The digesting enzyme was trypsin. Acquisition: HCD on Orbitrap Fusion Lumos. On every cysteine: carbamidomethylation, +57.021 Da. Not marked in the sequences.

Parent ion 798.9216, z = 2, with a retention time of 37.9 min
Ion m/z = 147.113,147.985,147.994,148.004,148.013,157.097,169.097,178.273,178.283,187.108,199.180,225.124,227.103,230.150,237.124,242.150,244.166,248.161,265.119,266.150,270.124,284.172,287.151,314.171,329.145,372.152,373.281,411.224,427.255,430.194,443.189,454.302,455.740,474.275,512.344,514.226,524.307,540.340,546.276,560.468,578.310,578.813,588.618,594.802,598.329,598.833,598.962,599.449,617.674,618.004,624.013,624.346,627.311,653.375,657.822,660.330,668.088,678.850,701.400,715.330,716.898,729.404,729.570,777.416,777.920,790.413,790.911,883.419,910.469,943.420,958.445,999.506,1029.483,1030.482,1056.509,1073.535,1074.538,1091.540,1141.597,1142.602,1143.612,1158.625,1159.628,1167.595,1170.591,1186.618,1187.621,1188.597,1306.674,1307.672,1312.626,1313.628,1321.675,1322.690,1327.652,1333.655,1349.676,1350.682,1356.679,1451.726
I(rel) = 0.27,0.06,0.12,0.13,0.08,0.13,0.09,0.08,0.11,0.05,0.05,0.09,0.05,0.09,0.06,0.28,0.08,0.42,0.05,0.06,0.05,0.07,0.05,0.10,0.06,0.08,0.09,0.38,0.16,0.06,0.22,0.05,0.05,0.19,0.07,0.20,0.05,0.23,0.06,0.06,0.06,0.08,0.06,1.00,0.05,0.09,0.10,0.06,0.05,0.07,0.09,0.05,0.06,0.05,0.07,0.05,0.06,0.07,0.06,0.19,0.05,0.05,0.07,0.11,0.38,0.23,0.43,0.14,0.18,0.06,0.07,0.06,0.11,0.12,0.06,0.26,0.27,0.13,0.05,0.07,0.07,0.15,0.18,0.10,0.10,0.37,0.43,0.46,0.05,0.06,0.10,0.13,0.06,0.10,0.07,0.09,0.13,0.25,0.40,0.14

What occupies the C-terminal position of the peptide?
K, that is, lysine.

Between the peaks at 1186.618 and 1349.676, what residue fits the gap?
Between the peaks lies a gap of 163.058, matching tyrosine (Y), for which the residue mass is 163.063.

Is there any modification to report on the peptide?
Yes, it bears carbamylation on the N-terminus.

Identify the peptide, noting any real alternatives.
#1 (carb)-LIGDRPNTYIYTK	0.90

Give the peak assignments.
147.113 = y1, 248.161 = y2, 411.224 = y3, 524.307 = y4, 999.506 = y8, 578.310 = y9++, 1327.652 = y11, 157.097 = b1, 598.329 = b5, 910.469 = b8, 455.740 = b8++, 1073.535 = b9, 1186.618 = b10, 1349.676 = b11, 230.150 = y2-H2O, 627.311 = y10-NH3++, 1056.509 = b9-NH3, 1158.625 = a10, 790.413 = precursor-NH3++, 578.813 = y9++ iso1, 790.911 = precursor-NH3++ iso1, 1074.538 = b9 iso1, 1159.628 = a10 iso1, 1187.621 = b10 iso1

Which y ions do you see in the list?
y1, y2, y3, y4, y8, y9 and y11.

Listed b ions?
b1, b5, b8, b9, b10 and b11.